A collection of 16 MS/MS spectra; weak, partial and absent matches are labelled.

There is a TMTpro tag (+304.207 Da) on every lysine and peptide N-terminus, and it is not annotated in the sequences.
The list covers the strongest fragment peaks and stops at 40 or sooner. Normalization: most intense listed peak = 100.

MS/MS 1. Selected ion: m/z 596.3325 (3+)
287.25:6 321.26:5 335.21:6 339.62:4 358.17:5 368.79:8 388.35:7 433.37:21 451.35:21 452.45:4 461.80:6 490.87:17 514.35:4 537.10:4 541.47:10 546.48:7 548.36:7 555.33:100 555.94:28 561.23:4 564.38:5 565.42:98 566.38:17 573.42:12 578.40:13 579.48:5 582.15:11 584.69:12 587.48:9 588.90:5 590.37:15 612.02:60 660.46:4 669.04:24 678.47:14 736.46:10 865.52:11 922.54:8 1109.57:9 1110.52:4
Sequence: EMLERMQNK
Posterior probability: 0.70
Close rivals: none in contention
Precursor neutral mass: 1785.976 Da
Identified fragments: y1+ 451.35; y2+ 565.42; y5++ 490.87; y6+ 1109.57; y6++ 555.33; b3+ 678.47; b8++ 669.04; y1-H2O+ 433.37; y6-H2O++ 546.48; y7++ or b7++ 612.02; p-H2O+++ 590.37; y1+ isotope 452.45; y2+ isotope 566.38; y6+ isotope 1110.52

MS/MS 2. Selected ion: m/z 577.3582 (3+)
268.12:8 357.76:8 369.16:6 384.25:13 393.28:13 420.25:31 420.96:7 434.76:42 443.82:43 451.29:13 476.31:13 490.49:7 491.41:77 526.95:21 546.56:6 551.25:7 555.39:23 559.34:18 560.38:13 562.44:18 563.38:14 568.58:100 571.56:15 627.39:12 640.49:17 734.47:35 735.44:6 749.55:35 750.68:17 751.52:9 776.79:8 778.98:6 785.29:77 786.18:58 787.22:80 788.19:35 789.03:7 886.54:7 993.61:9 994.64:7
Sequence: KEDAVQK
Posterior probability: 0.40
Close rivals: none in contention
Precursor neutral mass: 1729.053 Da
Identified fragments: y1+ 451.29; y4+ 749.55; y6+ 993.61; b1++ 369.16; b3++ 491.41; b4++ 526.95; b6++ 640.49; y2-NH3+ 562.44; p-H2O+++ 571.56; y4+ isotope 750.68; y6+ isotope 994.64

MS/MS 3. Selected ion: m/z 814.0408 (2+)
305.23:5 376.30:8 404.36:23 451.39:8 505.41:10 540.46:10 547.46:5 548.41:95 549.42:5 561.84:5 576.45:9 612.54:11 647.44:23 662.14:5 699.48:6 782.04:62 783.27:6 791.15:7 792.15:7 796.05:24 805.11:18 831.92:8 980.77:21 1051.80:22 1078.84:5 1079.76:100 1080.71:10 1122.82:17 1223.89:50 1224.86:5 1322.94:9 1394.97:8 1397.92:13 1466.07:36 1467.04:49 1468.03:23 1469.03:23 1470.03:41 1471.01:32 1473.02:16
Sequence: VTAAKPK
Posterior probability: 0.90
Close rivals: none in contention
Precursor neutral mass: 1626.067 Da
Identified fragments: y1+ 451.39; y3+ 980.77; y4+ 1051.80; y5+ 1122.82; y5++ 561.84; y6+ 1223.89; y6++ 612.54; b1+ 404.36; b2+ 505.41; b3+ 576.45; b4+ 647.44; b5+ 1079.76; b5++ 540.46; a1+ 376.30; y2+ or a3+ 548.41; p-H2O++ 805.11; b5+ isotope 1080.71; y6+ isotope 1224.86

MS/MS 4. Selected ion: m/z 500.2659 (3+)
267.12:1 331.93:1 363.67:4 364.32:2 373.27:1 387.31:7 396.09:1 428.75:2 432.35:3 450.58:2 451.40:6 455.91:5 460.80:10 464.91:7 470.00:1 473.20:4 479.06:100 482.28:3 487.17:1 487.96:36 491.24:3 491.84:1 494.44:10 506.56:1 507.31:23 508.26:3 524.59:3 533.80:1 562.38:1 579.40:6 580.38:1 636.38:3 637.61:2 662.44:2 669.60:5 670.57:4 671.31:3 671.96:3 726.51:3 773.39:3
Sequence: SDEHM[Oxidation]QK
Posterior probability: 0.75
Close rivals: none in contention
Precursor neutral mass: 1497.776 Da
Identified fragments: y1+ 451.40; y2+ 579.40; y3+ 726.51; y4++ 432.35; b2+ 507.31; b3+ 636.38; b4+ 773.39; b4++ 387.31; b5++ 460.80; y5-H2O++ 487.96; p-H2O+++ 494.44; b2+ isotope 508.26; y2+ isotope 580.38

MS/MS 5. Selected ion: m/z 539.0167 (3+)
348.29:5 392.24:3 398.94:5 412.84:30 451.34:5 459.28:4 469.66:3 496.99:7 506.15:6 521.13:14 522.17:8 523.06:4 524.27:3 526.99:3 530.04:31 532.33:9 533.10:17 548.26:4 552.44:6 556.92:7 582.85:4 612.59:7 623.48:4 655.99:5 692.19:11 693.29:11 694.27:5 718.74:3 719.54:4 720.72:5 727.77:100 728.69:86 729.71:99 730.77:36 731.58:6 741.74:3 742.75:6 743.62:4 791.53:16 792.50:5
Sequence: SKPAATK
Posterior probability: 0.95
Close rivals: none in contention
Precursor neutral mass: 1614.028 Da
Identified fragments: y1+ 451.34; y2+ 552.44; y3+ 623.48; y5+ 791.53; y6++ 612.59; b1+ 392.24; b2++ 412.84; b4++ 496.99; b5++ 532.33; y5+ isotope 792.50

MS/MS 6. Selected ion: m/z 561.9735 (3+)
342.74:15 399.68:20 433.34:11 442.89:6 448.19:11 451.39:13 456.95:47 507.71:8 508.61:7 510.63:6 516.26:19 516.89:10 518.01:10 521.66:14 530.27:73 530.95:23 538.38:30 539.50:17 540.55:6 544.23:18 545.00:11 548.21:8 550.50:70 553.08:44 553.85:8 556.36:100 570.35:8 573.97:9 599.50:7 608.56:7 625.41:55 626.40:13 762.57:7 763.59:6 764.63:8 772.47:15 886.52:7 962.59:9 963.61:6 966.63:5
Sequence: QHNNNFSSK
Posterior probability: 0.99
Close rivals: none in contention
Protein: Protein tweety homolog (Motor, A0A0S0X7W8)
Location: 1162-1170
Precursor neutral mass: 1682.899 Da
Identified fragments: y1+ 451.39; y2+ 538.38; y3+ 625.41; y4+ 772.47; y5+ 886.52; b1+ 433.34; b2+ 570.35; b3++ 342.74; b4++ 399.68; b5++ 456.95; b6++ 530.27; b7++ 573.97; p-H2O+++ 556.36

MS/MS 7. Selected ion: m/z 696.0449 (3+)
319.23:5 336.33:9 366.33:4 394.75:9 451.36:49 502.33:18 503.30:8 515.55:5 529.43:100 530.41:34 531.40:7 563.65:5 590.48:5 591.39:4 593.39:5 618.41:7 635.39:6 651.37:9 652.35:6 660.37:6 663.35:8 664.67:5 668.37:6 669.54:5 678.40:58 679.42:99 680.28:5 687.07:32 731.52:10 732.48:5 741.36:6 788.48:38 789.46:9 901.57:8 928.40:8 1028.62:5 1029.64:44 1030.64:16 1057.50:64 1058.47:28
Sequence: AELLGLQPPDPAEFER
Posterior probability: 0.90
Close rivals: none in contention
Precursor neutral mass: 2085.113 Da
Identified fragments: y3+ 451.36; y5+ 651.37; y9+ 1057.50; y9++ 529.43; y10++ 593.39; y12++ 678.40; b3+ 618.41; b4+ 731.52; b5+ 788.48; b5++ 394.75; b6+ 901.57; b7+ 1029.64; a3+ 590.48; b4+ isotope 732.48; b5+ isotope 789.46; b7+ isotope 1030.64; y9+ isotope 1058.47

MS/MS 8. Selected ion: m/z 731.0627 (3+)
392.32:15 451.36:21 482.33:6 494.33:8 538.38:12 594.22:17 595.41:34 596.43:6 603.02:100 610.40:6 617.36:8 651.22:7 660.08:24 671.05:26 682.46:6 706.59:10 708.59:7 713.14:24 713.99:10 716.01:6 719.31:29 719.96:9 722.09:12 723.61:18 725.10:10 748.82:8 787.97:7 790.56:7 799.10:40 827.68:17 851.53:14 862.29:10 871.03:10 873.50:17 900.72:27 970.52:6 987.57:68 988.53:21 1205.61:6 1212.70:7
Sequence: SPQQQNPQQQQGSK
Posterior probability: 0.99
Close rivals: none in contention
Protein: Disks large 1 tumor suppressor protein (dlg1, P31007)
Location: 185-198
Precursor neutral mass: 2190.166 Da
Identified fragments: y1+ 451.36; y2+ 538.38; y3+ 595.41; y4+ 723.61; y5+ 851.53; y8++ 603.02; y9++ 660.08; y11++ 787.97; y13++ 900.72; b1+ 392.32; b3+ 617.36; b5+ 873.50; b6+ 987.57; b6++ 494.33; b8+ 1212.70; b9++ 671.05; b11++ 799.10; b12++ 827.68; b13++ 871.03; b6-NH3+ 970.52; p-H2O+++ 725.10; y3+ isotope 596.43; b6+ isotope 988.53

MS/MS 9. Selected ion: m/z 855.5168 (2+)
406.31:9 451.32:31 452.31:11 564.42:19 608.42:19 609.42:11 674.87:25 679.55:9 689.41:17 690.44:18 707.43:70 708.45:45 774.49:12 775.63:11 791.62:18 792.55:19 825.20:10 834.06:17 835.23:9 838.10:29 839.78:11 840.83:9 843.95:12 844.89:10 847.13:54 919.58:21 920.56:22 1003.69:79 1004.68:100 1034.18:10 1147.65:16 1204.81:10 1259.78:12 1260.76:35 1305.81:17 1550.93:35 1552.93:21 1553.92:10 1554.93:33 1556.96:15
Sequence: TTTVPDQVIK
Posterior probability: 0.90
Close rivals: none in contention
Protein: Ankyrin 2, isoform U (Ank2, M9MRX4)
Location: 1626-1635
Precursor neutral mass: 1709.019 Da
Identified fragments: y1+ 451.32; y2+ 564.42; y4+ 791.62; y6+ 1003.69; b1+ 406.31; b3+ 608.42; b4+ 707.43; b6+ 919.58; b9+ 1259.78; y4-NH3+ 774.49; b4-H2O+ 689.41; b4-NH3+ 690.44; a4+ 679.55; y1+ isotope 452.31

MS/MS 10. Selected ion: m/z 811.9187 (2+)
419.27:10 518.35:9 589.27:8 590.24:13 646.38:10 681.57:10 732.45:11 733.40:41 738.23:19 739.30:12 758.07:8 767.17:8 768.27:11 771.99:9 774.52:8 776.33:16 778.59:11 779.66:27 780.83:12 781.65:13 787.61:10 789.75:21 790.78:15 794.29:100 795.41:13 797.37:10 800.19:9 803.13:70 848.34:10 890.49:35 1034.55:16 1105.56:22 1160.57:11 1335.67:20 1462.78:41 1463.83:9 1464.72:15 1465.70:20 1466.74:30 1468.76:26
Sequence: NVAGEDSATGELR
Posterior probability: 0.95
Close rivals: none in contention
Precursor neutral mass: 1621.823 Da
Identified fragments: y7+ 733.40; y8+ 848.34; y10+ 1034.55; y11+ 1105.56; b1+ 419.27; b2+ 518.35; b3+ 589.27; b6+ 890.49; b11+ 1335.67; y6+ or b4+ 646.38; p-H2O++ 803.13

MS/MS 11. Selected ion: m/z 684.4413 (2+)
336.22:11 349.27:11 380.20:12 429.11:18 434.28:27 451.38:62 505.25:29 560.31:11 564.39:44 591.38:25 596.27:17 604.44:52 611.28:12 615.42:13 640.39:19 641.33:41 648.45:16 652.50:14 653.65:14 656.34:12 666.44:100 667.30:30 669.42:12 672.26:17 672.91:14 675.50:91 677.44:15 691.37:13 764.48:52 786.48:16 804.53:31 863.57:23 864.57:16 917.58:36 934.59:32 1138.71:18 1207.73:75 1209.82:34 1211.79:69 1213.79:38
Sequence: EAVSILK
Posterior probability: 0.95
Close rivals: none in contention
Precursor neutral mass: 1366.868 Da
Identified fragments: y1+ 451.38; y2+ 564.39; y3+ 677.44; y4+ 764.48; y5+ 863.57; y6+ 934.59; b1+ 434.28; b2+ 505.25; b3+ 604.44; b4+ 691.37; b5+ 804.53; b6+ 917.58; b5-H2O+ 786.48; p-H2O++ 675.50; y5+ isotope 864.57

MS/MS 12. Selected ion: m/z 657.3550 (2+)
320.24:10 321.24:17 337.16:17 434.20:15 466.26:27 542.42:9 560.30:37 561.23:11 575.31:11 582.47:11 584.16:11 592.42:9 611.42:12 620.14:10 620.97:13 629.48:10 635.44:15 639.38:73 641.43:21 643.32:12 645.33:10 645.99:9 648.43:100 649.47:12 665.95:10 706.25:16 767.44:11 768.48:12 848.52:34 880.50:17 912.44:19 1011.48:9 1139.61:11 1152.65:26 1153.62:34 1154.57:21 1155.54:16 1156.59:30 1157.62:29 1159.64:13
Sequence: ELTAEYQR
Posterior probability: 0.85
Close rivals: none in contention
Protein: Putative rRNA methyltransferase (dSpb1, Q9VXK5)
Location: 686-693
Precursor neutral mass: 1312.695 Da
Identified fragments: y3+ 466.26; y6+ 767.44; y7+ 880.50; b1+ 434.20; b5+ 848.52; b6+ 1011.48; b7+ 1139.61

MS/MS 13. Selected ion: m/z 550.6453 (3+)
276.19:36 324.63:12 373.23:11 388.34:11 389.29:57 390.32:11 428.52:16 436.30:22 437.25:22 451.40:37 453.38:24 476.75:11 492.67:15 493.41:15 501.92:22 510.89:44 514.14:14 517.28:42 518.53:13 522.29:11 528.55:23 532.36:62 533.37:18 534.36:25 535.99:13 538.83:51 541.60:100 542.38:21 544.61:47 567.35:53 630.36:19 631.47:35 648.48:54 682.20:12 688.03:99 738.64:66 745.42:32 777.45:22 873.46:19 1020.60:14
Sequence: MLVEQDLQLTR
Posterior probability: 0.99
Close rivals: none in contention
Protein: receptor protein-tyrosine kinase (Alk, Q7KJ08)
Location: 1143-1153
Precursor neutral mass: 1648.914 Da
Identified fragments: y2+ 276.19; y3+ 389.29; y4+ 517.28; y5+ 630.36; y6+ 745.42; y6++ 373.23; y7+ 873.46; y7++ 437.25; b1+ 436.30; b3+ 648.48; b4+ 777.45; b5++ 453.38; b6+ 1020.60; b6++ 510.89; b7++ 567.35; b8++ 631.47; b9++ 688.03; b10++ 738.64; y8++ or b6-H2O++ 501.92; p-H2O+++ 544.61; y3+ isotope 390.32

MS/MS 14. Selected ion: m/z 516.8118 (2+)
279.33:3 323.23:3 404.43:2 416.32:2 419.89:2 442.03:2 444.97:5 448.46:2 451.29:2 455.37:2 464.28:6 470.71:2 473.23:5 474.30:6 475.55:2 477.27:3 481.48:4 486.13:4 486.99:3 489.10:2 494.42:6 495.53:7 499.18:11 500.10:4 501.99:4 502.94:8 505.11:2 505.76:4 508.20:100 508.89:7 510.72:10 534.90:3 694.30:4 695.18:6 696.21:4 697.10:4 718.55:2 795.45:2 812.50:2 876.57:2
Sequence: not identified
Precursor neutral mass: 1031.609 Da

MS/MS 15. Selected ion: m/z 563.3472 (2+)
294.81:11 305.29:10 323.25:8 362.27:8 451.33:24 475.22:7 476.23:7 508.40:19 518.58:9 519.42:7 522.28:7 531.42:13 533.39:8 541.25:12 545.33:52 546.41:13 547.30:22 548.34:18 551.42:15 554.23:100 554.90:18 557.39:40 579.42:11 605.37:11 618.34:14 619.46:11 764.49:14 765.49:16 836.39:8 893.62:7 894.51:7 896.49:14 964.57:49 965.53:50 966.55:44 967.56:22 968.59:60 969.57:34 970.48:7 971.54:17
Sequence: GGGAAGK
Posterior probability: 0.75
Close rivals: none in contention
Precursor neutral mass: 1124.680 Da
Identified fragments: y1+ 451.33; y2+ 508.40; y3+ 579.42; y6+ 764.49; b1+ 362.27; b4+ 547.30; b5+ 618.34; p-H2O++ 554.23

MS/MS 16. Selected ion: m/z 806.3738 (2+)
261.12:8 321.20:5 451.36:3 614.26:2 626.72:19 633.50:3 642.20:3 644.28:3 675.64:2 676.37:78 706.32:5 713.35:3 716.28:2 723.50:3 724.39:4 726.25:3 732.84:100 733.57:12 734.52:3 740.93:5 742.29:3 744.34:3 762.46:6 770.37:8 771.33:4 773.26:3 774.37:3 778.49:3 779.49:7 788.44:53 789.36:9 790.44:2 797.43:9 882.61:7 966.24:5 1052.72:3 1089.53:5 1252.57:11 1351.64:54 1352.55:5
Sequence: YDFDEDYVIE
Posterior probability: 0.85
Close rivals: none in contention
Protein: Guanine nucleotide-binding protein-like 3 homolog (Ns1, Q8MT06)
Location: 572-581
Precursor neutral mass: 1610.733 Da
Identified fragments: y2+ 261.12; b6+ 1089.53; b7+ 1252.57; b8+ 1351.64; b3-NH3+ 713.35; p-H2O++ 797.43; b8+ isotope 1352.55

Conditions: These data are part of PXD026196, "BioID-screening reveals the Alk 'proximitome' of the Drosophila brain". Organism of origin: Drosophila melanogaster. Sample details: material: larval brain; extract: streptavidin pull-down of biotinylated proteins. Peptides were generated by digestion with trypsin. The spectra come from Orbitrap Fusion Lumos, and fragmentation was by CID. The fragment scans are low resolution (about ±0.5 m/z).